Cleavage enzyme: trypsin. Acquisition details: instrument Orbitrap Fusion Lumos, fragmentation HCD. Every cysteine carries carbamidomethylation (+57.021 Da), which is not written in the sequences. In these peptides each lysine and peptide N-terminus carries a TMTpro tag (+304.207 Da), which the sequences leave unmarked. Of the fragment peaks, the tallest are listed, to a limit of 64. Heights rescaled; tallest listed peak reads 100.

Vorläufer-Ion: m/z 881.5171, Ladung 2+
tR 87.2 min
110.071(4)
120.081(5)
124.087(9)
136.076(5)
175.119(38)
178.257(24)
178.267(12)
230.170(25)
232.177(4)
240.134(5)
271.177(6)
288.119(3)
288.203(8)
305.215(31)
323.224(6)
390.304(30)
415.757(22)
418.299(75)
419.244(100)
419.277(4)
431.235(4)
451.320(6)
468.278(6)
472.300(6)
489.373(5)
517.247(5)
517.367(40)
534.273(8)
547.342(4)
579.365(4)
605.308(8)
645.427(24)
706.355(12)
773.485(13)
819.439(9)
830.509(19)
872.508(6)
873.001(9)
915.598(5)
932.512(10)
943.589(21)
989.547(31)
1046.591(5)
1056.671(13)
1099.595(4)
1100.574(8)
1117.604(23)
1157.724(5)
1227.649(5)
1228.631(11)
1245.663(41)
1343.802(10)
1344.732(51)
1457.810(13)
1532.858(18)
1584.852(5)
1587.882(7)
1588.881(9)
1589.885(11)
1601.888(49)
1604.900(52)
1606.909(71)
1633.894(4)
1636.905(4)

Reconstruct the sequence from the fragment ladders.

The precursor sits at m/z 881.5171 with charge 2+, so the neutral mass is 1761.020 Da.

Beginning at water plus a proton (19.018), read the y ions from the C-terminus:
y1 175.119: +156.101 = R
y2 288.203: +113.084 = L/I
y3 419.244: +131.041 = M
y4 534.273: +115.029 = D
y5 605.308: +71.035 = A
y6 706.355: +101.047 = T
y7 819.439: +113.084 = L/I
y9 989.547: +170.108 = a gap that could be A + V, or G + L/I
y10 1117.604: +128.057 = Q
y11 1245.663: +128.059 = Q
y12 1344.732: +99.069 = V
Last y -> MH+ (whole peptide): 417.29 = L/I with the terminal +304.21

b series read N-terminus first; origin at a proton (1.007):
b1 418.299: +417.292 = L/I with the terminal +304.21
b2 517.367: +99.068 = V
b3 645.427: +128.060 = Q
b4 773.485: +128.058 = Q
b5 830.509: +57.024 = G
b6 943.589: +113.080 = L/I
b7 1056.671: +113.082 = L/I
b8 1157.724: +101.053 = T

The peptide comes out as LVQQGLLTADMLR, calculated mass 1761.014 Da. The steps do not tell L from I, so the letters chosen there are not shown by the ladders.

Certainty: 0.99
Marked peaks:
mz,ion
175.119,y1
271.177,y2-NH3
288.119,int TAD
288.203,y2
305.215,intact tag
390.304,a1
418.299,b1
419.244,y3
489.373,a2
517.247,y4-NH3
517.367,b2
534.273,y4
605.308,y5
645.427,b3
706.355,y6
773.485,b4
819.439,y7
830.509,b5
872.508,parent-H2O++
873.001,parent-NH3++
915.598,a6
943.589,b6
989.547,y9
1056.671,b7
1099.595,y10-H2O
1100.574,y10-NH3
1117.604,y10
1157.724,b8
1227.649,y11-H2O
1228.631,y11-NH3
1245.663,y11
1344.732,y12
1457.810,b11-NH3